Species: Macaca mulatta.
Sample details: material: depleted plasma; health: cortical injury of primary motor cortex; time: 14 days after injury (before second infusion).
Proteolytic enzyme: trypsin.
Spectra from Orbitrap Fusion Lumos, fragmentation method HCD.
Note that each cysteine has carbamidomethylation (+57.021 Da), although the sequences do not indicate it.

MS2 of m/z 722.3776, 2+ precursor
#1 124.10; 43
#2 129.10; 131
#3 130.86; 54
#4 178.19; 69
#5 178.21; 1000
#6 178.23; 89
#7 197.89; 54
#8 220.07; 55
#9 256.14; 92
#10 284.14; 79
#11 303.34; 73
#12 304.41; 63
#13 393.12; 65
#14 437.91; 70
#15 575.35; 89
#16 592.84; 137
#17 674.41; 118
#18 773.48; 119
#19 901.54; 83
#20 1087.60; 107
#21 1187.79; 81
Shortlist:
#1 GDSPWQVVLLDSK, probability 99%
PTMs: none
Formula: C65H102N16O21
Precursor error: +0.1 ppm
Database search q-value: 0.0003
Assigned peaks:
ion	m/z
y10 2+	592.84
y1-H2O	129.10
y7	773.48
y6	674.41
y9	1087.60
y5	575.35
y8	901.54